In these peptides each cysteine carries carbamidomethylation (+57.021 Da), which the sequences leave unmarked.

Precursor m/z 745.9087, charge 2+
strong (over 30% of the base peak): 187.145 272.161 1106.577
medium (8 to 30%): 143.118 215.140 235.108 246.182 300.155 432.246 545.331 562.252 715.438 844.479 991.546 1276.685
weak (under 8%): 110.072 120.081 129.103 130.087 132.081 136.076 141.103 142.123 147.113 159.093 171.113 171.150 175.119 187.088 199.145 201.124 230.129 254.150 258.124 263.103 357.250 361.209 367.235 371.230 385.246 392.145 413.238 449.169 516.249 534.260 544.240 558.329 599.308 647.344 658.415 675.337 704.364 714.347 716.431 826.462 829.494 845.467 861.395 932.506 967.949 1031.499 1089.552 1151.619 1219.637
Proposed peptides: {"TIGLDFEGLIADVK": "99%"}
PTMs: none | Calculated mass: 1489.8028 Da | Explained intensity: 80% | Measured neutral mass: 1489.803 Da | Residues whose order the peaks leave open: T1-I2
Marked peaks: 120.081 imm. F; 129.103 y1-18; 130.087 y1-17; 143.118 int IG-28; 147.113 y1; 171.113 int IG; 187.145 a2; 215.140 b2; 235.108 int DF-28; 246.182 y2; 254.150 b3-18; 263.103 int DF; 272.161 b3; 300.155 int EGL; 357.250 a4; 361.209 y3; 367.235 b4-18; 385.246 b4; 392.145 int DFE; 413.238 int EGLI; 432.246 y4; 449.169 int DFEG; 545.331 y5; 647.344 b6; 658.415 y6; 715.438 y7; 826.462 y8-18; 844.479 y8; 991.546 y9; 1089.552 y10-17; 1106.577 y10; 1276.685 y12

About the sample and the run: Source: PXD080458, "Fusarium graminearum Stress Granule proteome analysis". Sample species: Fusarium graminearum. Experimental condition: extract: stress granule-enriched fraction. The digesting enzyme was trypsin. Acquisition was done on Q Exactive.